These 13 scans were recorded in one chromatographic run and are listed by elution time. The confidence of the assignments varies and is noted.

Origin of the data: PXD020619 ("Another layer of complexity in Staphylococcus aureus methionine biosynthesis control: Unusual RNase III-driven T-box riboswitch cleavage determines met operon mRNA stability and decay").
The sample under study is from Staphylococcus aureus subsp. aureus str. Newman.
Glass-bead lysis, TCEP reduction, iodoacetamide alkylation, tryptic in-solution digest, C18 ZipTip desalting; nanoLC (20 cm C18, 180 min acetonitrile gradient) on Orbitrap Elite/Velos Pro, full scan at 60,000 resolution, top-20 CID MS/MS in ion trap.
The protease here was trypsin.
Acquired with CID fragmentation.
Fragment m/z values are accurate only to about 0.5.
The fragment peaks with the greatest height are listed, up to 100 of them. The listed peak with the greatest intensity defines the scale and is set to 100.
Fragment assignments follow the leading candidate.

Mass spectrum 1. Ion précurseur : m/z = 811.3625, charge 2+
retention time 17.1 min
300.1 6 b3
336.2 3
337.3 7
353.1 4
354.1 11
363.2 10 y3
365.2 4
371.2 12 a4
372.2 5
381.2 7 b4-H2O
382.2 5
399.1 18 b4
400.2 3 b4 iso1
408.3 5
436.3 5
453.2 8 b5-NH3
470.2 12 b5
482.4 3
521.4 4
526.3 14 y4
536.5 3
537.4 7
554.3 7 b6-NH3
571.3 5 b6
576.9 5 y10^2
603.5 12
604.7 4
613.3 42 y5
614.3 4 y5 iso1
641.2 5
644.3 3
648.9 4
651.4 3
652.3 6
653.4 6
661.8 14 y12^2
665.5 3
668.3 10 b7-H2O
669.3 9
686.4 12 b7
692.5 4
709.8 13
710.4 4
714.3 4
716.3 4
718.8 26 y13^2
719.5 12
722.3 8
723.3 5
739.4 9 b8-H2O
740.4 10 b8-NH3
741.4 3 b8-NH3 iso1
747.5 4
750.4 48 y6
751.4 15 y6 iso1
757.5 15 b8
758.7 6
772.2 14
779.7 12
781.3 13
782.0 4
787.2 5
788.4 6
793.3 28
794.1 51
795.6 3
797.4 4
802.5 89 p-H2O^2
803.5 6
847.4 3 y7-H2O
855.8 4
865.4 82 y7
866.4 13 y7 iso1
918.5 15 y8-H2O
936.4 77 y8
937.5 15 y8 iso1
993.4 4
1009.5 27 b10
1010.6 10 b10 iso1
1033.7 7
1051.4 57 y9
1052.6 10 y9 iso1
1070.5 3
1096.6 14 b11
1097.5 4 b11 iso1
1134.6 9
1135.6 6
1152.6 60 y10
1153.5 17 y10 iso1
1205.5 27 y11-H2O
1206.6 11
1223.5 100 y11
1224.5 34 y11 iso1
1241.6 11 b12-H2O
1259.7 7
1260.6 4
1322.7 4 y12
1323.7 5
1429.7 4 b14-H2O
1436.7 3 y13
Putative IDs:
#1 ANNVATDAN(+0.98)HSYTSR - firm

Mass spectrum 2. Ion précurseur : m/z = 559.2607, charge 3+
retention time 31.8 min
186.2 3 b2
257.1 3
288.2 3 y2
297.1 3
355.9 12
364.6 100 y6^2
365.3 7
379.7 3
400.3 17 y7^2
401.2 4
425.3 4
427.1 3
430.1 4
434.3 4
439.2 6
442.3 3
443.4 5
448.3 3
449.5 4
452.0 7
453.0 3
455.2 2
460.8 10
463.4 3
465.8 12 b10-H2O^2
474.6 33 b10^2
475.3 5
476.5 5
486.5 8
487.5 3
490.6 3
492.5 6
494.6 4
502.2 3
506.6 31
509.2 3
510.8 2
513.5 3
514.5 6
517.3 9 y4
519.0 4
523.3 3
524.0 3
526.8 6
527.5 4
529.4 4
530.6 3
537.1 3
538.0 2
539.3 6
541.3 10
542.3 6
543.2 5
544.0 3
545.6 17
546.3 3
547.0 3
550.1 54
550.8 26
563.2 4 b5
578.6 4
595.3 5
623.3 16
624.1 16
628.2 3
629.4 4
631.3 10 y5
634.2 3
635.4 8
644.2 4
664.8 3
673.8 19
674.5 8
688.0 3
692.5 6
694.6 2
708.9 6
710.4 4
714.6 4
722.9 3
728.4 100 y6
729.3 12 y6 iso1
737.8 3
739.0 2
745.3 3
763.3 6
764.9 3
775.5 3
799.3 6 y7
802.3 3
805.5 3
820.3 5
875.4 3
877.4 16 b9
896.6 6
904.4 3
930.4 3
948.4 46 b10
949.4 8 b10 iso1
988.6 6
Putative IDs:
#1 GKFDDEGGAAPNNN(+0.98)LR - tentative
#2 GKFDDEGGAAPNN(+0.98)NLR - tentative
Positional isomers that this scan does not fully resolve.

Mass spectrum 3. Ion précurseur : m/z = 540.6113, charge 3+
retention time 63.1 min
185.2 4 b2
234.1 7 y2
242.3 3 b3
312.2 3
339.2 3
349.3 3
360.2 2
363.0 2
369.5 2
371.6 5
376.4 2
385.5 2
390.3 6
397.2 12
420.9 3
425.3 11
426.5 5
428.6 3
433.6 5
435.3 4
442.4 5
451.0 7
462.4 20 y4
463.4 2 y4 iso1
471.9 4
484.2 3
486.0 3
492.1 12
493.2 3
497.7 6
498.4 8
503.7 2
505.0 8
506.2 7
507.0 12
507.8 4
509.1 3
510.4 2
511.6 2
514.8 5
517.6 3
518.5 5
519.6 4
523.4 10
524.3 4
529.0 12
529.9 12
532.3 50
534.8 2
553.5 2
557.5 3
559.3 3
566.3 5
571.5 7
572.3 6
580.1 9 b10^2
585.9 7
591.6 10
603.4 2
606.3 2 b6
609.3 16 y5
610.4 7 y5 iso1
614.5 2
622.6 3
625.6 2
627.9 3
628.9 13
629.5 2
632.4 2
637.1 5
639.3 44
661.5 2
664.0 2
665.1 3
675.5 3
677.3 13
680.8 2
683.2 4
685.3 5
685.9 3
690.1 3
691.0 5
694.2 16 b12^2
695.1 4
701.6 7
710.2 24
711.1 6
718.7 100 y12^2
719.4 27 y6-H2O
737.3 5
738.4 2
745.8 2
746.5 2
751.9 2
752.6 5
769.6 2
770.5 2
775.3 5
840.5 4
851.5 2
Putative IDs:
#1 ALGNHIYNQFIN(+0.98)SK - firm

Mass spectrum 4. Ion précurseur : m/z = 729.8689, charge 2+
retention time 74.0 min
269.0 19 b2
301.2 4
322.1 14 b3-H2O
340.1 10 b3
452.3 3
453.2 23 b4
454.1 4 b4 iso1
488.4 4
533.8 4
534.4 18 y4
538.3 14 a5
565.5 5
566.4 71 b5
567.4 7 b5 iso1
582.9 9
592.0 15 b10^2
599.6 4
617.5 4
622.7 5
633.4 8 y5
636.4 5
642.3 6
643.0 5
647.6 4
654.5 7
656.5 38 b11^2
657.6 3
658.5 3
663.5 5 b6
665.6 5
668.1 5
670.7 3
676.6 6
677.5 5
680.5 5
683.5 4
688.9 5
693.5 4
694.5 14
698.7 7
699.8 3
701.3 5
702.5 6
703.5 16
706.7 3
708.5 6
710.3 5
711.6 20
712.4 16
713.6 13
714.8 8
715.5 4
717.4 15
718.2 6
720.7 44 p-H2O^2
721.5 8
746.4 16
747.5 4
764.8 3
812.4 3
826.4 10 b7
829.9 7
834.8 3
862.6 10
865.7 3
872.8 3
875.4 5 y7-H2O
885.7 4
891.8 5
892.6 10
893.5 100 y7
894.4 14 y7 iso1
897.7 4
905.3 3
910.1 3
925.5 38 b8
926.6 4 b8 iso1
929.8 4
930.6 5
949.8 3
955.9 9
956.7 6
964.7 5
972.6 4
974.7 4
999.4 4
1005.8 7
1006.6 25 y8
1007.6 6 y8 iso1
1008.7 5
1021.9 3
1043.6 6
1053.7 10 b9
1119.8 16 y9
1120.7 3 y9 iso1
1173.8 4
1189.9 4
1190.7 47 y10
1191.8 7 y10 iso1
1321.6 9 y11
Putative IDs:
#1 HMALLPYVKEEQ(+0.98) - firm

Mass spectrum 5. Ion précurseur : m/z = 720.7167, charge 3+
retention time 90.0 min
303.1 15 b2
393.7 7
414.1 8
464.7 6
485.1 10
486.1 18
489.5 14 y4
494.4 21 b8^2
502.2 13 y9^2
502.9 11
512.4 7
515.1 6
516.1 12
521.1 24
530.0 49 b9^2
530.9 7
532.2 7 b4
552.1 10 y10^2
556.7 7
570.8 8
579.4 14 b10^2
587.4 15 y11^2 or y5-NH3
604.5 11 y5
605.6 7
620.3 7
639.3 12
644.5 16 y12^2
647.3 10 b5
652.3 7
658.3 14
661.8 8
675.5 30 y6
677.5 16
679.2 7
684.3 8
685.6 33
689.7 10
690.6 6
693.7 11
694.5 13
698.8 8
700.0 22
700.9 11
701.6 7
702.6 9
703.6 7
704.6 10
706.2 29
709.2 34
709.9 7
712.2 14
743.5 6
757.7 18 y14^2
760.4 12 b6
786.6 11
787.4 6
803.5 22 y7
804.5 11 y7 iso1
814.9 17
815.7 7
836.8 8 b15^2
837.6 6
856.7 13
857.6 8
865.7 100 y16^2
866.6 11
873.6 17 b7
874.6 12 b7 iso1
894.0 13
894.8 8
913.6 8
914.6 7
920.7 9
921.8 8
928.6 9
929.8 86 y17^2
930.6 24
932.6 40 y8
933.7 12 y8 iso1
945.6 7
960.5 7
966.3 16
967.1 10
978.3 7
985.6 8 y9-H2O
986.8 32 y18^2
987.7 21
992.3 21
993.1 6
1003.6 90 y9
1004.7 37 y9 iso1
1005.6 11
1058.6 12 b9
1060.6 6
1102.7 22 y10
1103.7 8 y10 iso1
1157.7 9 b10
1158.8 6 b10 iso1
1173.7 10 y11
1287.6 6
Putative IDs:
#1 (+57.02)-MNKTDLINAVAEQADLTKK - tentative
#2 M(+57.02)NKTDLINAVAEQADLTKK - speculative
Positional isomers that this scan does not fully resolve.

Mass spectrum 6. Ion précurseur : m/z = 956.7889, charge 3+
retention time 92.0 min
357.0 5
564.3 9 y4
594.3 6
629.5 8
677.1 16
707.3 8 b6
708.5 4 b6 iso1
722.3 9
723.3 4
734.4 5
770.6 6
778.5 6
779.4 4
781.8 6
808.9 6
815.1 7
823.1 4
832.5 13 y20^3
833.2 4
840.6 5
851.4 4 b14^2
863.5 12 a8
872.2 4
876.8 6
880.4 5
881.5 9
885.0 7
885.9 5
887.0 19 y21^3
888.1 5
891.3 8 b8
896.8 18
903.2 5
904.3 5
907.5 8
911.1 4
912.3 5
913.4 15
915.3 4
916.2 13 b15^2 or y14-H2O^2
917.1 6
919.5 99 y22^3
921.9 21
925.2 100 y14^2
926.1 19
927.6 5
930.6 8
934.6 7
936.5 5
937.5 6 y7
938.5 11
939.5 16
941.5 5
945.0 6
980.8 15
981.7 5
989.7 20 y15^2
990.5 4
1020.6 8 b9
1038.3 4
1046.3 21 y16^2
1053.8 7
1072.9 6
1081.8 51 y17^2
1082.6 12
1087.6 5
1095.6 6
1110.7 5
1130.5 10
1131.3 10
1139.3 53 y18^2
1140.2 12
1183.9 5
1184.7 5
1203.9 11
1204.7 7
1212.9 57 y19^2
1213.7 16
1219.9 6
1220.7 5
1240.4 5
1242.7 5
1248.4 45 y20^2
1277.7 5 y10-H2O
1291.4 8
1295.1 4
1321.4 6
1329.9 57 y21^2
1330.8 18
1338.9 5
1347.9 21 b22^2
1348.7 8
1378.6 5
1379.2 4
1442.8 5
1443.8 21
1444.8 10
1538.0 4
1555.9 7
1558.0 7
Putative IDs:
#1 LPYAFDALEPH(+57.02)FDKETMEIHHDR - tentative
#2 LPYAFDALEPHFDK(+57.02)ETMEIHHDR - speculative
#3 LPYAFDALEPHFD(+57.02)KETMEIHHDR - speculative
Positional isomers that this scan does not fully resolve.

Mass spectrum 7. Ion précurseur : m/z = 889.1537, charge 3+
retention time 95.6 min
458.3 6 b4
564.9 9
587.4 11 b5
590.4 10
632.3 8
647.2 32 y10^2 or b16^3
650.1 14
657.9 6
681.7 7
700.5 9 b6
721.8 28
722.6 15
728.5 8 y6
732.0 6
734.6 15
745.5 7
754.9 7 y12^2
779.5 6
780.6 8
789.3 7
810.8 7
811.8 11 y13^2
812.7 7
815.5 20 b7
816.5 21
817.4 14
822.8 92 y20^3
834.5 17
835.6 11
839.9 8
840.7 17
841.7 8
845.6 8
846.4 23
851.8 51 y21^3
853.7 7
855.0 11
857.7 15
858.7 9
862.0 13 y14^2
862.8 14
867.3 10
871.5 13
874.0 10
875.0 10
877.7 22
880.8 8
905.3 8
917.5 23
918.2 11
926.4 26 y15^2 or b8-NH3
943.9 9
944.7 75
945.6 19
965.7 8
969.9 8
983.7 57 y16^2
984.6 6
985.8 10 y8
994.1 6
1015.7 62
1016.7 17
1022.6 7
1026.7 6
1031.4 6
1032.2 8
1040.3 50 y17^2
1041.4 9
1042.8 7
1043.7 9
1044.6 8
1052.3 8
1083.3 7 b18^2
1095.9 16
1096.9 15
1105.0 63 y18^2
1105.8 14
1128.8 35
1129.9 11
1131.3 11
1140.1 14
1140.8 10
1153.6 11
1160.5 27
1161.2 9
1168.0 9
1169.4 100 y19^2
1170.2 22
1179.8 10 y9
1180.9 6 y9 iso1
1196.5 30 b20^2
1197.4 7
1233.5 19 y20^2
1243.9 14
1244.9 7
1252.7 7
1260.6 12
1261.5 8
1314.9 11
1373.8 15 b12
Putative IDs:
#1 ISKEELDQTLTDLH(+57.02)KENLLLQK - tentative
#2 ISKEELDQTLTDLHK(+57.02)ENLLLQK - speculative
Positional isomers that this scan does not fully resolve.

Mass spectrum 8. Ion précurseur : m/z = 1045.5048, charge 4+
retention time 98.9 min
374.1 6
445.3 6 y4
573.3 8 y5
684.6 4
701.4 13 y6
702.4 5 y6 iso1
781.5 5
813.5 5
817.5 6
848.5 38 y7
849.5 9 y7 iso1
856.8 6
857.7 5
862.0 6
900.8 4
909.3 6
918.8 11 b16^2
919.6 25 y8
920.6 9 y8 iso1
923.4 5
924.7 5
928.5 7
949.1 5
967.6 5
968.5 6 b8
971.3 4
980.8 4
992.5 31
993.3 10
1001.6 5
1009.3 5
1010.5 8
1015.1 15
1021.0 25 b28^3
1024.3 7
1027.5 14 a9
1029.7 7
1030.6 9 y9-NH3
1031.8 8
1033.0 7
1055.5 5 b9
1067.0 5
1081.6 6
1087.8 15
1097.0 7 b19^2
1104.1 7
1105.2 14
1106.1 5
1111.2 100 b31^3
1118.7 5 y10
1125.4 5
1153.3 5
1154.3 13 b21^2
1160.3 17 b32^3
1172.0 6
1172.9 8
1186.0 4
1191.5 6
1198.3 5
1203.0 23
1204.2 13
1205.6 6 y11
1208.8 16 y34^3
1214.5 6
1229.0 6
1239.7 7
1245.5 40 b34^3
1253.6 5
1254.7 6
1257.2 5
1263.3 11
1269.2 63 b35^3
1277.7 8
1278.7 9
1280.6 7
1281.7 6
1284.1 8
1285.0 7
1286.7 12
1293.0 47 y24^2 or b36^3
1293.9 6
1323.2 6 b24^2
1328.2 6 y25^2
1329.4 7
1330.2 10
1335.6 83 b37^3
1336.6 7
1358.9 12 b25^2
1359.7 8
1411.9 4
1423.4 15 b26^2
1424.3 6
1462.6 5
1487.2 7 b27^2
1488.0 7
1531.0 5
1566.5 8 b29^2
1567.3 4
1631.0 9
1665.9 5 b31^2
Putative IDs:
#1 YYIN(+0.98)GKEVSPEELAQLTQQGGNHSAEQSAQAFQQAAQR via the M+1 peak - good

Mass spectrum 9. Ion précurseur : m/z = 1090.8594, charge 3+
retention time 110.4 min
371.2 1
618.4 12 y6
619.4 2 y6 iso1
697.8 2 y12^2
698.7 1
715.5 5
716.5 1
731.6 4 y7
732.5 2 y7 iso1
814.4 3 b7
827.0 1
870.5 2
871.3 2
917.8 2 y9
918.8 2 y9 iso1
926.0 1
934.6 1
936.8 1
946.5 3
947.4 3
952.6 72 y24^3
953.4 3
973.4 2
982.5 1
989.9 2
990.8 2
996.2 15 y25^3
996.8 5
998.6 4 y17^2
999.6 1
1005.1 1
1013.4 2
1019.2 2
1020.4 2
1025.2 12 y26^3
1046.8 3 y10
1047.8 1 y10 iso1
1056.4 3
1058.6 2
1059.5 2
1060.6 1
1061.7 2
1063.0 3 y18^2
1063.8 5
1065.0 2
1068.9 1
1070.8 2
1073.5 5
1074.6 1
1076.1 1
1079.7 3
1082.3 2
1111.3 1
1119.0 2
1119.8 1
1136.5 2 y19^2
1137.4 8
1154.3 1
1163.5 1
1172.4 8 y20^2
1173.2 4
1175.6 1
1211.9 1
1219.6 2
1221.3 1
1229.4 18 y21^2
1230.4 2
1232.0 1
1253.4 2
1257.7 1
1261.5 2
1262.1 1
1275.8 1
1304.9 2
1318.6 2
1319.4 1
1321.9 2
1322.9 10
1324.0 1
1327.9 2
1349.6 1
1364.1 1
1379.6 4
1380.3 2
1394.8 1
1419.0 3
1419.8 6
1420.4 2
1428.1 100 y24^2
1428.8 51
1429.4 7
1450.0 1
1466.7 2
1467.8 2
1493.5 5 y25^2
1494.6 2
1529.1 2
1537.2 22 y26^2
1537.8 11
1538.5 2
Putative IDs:
#1 VVSMPNWNAFEQQSEEYK(+57.02)ESVIPSSVTK - fair
#2 VVSMPNWNAFEQQSEEYKE(+57.02)SVIPSSVTK - speculative
Positional isomers that this scan does not fully resolve.

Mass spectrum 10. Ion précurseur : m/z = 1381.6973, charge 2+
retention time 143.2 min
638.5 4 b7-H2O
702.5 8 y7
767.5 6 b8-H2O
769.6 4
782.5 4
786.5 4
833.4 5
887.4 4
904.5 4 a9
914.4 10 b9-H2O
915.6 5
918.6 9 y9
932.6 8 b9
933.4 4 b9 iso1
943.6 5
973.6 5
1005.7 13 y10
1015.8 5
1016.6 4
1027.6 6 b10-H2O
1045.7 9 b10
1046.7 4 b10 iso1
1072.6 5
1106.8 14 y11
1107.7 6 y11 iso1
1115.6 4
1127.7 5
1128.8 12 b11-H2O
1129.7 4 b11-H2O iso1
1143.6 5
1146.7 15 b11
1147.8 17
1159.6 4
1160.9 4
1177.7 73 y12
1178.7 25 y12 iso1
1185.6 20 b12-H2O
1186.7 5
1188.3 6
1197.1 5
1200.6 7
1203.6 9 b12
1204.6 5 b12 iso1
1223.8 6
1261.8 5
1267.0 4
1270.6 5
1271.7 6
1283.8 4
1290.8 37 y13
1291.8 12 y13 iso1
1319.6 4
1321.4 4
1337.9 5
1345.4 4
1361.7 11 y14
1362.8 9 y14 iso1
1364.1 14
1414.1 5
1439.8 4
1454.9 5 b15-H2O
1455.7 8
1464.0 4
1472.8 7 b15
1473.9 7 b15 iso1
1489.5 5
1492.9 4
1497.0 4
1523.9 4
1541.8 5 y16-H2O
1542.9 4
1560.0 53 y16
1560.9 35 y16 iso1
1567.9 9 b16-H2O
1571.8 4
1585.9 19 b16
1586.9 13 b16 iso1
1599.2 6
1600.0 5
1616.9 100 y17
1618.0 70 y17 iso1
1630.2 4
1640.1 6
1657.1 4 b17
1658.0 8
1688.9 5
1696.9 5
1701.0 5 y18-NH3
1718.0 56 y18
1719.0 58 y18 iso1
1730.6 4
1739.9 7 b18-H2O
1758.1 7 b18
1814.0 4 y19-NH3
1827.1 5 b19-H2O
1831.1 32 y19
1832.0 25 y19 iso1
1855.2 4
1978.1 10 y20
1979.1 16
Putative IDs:
#1 AGIEGLDEFLTGPTAIATSSED(+57.02)AVAAAK - speculative
#2 AGIEGLDEFLTGPTAIATSSE(+57.02)DAVAAAK - speculative
#3 AGIEGLDEFLTGPTAIATSSEDAVAAAK(+57.02) - speculative
Positional isomers that this scan does not fully resolve.

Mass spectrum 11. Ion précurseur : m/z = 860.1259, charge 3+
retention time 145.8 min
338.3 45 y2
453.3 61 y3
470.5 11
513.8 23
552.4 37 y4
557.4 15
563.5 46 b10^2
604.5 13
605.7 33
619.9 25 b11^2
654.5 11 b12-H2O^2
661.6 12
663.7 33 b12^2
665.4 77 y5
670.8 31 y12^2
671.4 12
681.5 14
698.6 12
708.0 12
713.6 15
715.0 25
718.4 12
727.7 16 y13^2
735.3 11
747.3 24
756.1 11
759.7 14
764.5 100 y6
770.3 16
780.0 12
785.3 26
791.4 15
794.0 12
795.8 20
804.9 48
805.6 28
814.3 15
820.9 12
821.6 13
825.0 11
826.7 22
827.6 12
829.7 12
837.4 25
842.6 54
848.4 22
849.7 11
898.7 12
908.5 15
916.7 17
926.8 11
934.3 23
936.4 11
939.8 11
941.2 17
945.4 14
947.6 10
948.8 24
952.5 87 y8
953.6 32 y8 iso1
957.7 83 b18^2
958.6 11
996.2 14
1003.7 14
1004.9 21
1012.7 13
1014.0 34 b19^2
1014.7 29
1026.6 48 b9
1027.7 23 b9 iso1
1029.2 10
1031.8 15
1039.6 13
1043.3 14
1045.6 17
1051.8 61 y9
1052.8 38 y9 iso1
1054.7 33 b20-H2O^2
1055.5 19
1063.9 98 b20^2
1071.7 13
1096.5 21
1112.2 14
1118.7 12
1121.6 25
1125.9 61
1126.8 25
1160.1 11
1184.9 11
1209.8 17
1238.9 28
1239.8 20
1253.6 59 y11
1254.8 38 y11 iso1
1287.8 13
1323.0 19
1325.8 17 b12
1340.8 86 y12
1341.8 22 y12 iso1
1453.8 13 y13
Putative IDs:
#1 KQLVDEIAEVLSN(+0.98)SVSTVIVDYR - good

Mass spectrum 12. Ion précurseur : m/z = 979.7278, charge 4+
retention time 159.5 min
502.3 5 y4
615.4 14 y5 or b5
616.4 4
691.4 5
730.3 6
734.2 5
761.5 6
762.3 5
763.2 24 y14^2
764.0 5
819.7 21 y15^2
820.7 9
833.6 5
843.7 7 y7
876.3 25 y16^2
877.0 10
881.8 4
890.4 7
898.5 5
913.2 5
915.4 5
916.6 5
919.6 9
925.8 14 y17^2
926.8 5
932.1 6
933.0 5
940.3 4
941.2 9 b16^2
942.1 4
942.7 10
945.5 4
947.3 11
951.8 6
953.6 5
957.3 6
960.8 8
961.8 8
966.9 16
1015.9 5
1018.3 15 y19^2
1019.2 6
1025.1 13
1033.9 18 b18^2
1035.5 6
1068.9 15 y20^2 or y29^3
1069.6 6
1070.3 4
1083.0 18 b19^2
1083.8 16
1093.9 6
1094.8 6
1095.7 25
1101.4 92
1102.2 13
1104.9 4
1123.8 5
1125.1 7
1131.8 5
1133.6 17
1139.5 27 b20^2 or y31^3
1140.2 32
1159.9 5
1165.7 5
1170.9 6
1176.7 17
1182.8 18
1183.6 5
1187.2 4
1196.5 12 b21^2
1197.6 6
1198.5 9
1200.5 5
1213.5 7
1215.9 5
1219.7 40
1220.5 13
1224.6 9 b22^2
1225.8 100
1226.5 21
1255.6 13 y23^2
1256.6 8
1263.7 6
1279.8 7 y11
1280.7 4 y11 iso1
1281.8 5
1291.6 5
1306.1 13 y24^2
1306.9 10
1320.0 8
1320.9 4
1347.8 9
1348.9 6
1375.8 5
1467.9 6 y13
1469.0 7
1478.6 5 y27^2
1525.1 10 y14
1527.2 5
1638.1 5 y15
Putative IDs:
#1 LQEEDPTFHAHTDEETGQVIIGGMGELHLDILVDR via the M+1 peak - fair
#2 LQEEDPTFHAHTDEETGQ(+0.98)VIIGGMGELHLDILVDR - speculative
The 1 Da shift has two readings: isotope or deamidation.

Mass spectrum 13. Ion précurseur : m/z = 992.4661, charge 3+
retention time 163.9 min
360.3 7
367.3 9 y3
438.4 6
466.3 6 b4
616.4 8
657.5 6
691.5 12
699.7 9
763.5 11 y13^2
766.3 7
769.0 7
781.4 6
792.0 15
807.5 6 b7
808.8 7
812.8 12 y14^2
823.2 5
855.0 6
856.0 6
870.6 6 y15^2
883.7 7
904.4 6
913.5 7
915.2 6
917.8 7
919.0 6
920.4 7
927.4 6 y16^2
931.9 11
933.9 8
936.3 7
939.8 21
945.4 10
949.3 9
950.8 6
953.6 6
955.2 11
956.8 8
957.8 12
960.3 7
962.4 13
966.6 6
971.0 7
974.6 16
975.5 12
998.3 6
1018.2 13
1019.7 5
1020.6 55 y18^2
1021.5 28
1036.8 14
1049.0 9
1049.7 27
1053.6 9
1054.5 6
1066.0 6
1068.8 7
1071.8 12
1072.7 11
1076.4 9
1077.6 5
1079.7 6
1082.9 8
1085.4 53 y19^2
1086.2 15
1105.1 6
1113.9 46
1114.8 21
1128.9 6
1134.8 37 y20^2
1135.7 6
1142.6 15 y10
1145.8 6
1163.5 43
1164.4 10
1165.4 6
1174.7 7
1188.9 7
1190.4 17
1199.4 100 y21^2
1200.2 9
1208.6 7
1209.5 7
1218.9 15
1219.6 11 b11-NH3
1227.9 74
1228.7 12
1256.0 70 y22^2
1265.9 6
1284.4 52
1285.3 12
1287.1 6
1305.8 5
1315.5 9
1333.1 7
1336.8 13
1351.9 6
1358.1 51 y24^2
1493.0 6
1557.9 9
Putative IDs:
#1 (+57.02)-GFGFIEVEGENDVFVHFSAINQDGYK - fair
#2 GFGFIE(+57.02)VEGENDVFVHFSAINQDGYK - speculative
Positional isomers that this scan does not fully resolve.